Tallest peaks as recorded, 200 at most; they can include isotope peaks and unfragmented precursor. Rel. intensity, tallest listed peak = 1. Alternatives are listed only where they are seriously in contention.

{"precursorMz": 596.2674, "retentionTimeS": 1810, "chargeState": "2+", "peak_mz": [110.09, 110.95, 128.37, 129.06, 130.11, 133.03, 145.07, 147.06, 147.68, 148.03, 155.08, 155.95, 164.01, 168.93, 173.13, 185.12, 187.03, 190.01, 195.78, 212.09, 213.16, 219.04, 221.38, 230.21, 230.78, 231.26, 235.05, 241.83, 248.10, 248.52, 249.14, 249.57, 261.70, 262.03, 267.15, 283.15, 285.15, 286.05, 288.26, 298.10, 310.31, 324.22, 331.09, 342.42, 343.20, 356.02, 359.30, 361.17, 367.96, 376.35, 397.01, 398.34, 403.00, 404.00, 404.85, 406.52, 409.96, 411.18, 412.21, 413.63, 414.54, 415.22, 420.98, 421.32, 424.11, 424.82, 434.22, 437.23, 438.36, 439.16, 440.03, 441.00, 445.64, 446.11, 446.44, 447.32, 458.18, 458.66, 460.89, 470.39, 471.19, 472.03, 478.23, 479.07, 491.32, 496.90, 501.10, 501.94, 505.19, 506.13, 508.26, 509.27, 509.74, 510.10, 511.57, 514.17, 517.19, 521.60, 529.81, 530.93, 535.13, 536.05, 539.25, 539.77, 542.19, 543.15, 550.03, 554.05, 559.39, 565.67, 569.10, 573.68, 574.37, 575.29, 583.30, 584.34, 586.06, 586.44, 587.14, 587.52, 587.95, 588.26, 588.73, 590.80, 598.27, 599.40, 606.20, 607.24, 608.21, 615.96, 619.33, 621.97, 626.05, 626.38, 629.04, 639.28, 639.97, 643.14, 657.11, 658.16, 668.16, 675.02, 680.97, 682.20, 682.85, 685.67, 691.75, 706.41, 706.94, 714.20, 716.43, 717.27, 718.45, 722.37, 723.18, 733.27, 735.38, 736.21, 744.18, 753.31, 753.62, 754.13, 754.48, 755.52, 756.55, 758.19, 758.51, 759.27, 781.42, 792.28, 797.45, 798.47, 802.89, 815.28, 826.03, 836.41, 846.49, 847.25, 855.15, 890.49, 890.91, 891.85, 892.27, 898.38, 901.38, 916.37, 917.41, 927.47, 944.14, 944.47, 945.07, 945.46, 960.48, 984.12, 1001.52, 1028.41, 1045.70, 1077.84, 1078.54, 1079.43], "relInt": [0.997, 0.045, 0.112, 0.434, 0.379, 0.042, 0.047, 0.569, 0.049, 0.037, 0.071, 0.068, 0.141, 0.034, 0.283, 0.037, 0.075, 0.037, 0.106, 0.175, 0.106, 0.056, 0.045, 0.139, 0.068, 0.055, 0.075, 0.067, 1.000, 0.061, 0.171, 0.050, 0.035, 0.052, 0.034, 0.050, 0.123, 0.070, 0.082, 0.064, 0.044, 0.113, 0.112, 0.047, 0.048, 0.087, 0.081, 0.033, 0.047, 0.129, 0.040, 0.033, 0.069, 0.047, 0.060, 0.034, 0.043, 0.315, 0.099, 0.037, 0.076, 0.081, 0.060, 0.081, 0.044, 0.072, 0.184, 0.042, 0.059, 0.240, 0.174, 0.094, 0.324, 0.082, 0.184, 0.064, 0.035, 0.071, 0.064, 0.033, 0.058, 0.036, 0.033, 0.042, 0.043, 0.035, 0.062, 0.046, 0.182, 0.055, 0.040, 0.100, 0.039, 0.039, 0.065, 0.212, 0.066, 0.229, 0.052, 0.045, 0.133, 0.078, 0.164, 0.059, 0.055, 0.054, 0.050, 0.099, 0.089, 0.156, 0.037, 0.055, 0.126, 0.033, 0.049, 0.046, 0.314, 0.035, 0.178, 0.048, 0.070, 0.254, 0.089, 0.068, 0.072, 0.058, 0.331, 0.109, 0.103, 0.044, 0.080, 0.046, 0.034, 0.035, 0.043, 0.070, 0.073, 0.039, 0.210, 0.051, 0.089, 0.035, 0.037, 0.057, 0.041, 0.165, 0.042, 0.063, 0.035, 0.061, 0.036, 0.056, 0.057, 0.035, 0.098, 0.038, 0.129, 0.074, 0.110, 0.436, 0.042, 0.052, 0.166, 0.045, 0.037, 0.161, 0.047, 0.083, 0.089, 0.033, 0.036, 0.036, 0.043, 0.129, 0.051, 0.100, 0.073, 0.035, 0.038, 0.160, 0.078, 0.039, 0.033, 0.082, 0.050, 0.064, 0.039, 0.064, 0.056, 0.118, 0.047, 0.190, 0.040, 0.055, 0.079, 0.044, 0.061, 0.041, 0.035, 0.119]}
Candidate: N(+0.98)GEHFATGETK (prob. 70%)
Neutral mass: 1190.520 Da
Annotation:
y2: 248.10
imm. H: 110.09
y1: 147.06
y7: 753.31
y1-H2O: 129.06
y6: 606.20
y8++: 445.64
a4: 411.18
b5: 586.06
b2: 173.13
b4: 439.16
b6: 657.11
y4: 434.22
b7: 758.19
y8: 890.49
y5: 535.13
b8: 815.28
b9: 944.47
y6 isotope: 607.24
b2-H2O: 155.08
b6 isotope: 658.16

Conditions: This one is from Mus musculus. Digested with trypsin. Fragment masses are of low resolution, good to about 0.5 m/z.